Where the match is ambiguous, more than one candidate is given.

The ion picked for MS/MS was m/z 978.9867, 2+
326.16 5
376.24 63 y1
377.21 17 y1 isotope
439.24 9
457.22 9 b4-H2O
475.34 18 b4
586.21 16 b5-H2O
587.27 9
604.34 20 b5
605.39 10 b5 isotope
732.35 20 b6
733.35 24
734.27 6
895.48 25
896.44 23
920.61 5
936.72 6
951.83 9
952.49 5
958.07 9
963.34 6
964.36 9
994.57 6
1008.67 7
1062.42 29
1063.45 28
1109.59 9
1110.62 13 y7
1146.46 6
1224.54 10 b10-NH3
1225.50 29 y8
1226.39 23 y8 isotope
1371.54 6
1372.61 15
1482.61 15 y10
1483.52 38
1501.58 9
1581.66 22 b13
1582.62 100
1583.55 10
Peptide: MDEVEQDQHEARLK(tmt)
Confidence: 55%
Also possible: another sequence or form [45%]

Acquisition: The biological material was derived from Homo sapiens. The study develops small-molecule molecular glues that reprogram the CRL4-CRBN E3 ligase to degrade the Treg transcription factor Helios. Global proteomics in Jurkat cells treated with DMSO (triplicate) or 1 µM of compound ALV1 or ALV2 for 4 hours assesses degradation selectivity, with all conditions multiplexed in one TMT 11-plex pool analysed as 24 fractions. Experimental condition: run type: fraction series; strain: Jurkat; material: cells; health: T-cell acute lymphoblastic leukemia cell line; time: 4 hours; tmt channels: vehicle (DMSO) x3, ALV1 1 µM, ALV2 1 µM; fraction: 6. Digested with trypsin. Setup: Orbitrap Fusion Lumos, CID. Fragments were measured at unit resolution, so match them within 0.5 m/z.